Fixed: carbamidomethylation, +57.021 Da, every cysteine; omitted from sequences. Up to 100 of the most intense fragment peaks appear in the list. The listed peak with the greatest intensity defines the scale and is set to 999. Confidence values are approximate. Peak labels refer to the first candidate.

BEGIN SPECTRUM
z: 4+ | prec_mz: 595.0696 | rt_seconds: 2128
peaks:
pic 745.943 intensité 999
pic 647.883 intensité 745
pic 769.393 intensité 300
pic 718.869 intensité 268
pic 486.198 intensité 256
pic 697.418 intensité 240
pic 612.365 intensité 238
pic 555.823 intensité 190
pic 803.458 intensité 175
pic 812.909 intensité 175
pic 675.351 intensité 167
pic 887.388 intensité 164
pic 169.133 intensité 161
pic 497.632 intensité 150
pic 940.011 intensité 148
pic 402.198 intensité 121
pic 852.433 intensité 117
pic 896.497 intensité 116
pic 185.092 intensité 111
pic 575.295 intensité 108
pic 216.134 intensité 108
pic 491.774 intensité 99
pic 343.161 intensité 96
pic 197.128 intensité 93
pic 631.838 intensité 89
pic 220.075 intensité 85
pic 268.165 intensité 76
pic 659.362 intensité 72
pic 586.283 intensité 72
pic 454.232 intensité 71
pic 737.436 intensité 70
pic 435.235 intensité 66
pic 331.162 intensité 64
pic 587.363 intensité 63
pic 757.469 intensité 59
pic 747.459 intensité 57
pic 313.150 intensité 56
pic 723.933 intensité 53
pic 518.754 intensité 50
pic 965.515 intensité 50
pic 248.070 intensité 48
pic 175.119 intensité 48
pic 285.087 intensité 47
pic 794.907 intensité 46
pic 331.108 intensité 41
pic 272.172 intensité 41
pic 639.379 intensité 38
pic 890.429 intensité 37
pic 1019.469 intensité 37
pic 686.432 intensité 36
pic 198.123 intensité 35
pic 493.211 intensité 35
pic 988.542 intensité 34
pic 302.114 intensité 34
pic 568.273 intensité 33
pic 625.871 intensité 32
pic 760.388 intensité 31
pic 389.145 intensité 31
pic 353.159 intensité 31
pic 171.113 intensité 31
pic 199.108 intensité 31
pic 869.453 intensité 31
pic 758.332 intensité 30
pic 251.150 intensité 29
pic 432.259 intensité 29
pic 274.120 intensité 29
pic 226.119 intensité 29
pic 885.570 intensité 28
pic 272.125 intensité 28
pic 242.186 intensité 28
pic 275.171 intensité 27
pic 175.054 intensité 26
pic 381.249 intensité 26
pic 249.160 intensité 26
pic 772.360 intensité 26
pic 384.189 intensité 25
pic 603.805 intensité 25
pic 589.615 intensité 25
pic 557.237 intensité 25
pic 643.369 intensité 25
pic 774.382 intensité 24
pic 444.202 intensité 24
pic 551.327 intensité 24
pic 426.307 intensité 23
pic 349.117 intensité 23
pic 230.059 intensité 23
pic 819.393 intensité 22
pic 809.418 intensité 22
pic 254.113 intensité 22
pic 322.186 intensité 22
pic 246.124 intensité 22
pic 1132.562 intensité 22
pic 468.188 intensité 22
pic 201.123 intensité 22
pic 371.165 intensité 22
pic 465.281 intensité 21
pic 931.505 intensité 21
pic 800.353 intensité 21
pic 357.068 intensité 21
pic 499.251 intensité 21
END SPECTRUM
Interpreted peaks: 175.12 (y1 +R) | 272.17 (y2 +P) | 643.37 (y5 +RNT) | 322.19 (y5^2+) | 869.45 (y7 +PE) | 435.24 (y7^2+) | 491.77 (y8^2+ +L) | 555.82 (y9^2+ +K) | 612.37 (y10^2+ +L) | 647.88 (y11^2+ +A) | 432.26 (y11^3+) | 697.42 (y12^2+ +V) | 465.28 (y12^3+) | 745.94 (y13^2+ +P) | 497.63 (y13^3+) | 803.46 (y14^2+ +D) | 896.50 (y15^2+ +W) | 940.01 (y16^2+ +S) | 988.54 (y17^2+ +P) | 659.36 (y17^3+) | 216.13 (b2 +SK) | 331.16 (b3 +D) | 402.20 (b4 +A) | 499.25 (b5 +P) | 586.28 (b6 +S) | 772.36 (b7 +W) | 887.39 (b8 +D) | 444.20 (b8^2+) | 852.43 (y7-NH3) | 965.52 (y8-NH3) | 737.44 (y13-NH3^2+) | 931.51 (y16-NH3^2+) | 198.12 (b2-H2O) | 199.11 (b2-NH3) | 313.15 (b3-H2O) | 384.19 (b4-H2O) | 568.27 (b6-H2O) | 169.13 (internal PV-CO) | 171.11 (internal VA) | 185.09 (internal PS) | 197.13 (internal PV) | 242.19 (internal LK) | 246.12 (internal SW-CO) | 268.17 (internal PVA) | 274.12 (internal SW) | 302.11 (internal WD) | 381.25 (internal PVAL) | 389.15 (internal SWD) | 426.31 (internal ALKL) | 486.20 (internal PSWD)
Plausible peptides:
1) SKDAPSWDPVALKLPERNTPR (prob. 0.99)
Modifications: none
Calculated monoisotopic mass: 2376.2550 Da
Precursor error: -2.4 ppm
Protein match: Laminin subunit alpha-4 (LAMA4, Q16363)
Protein positions: 1433-1453
Taxon: Homo sapiens
Stretches of unproven order: S1-K2, P15-E16, R17-T19

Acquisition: The sample was prepared from Homo sapiens. Sample details: strain: primary adipose-derived stem cells; medium: StemPro E8 serum- and albumin-free medium; time: 24 h preconditioning; method: nanoUPLC C18 reversed phase, Q Exactive Plus, positive mode, label-free. The digest was prepared with trypsin. Fragmented by HCD.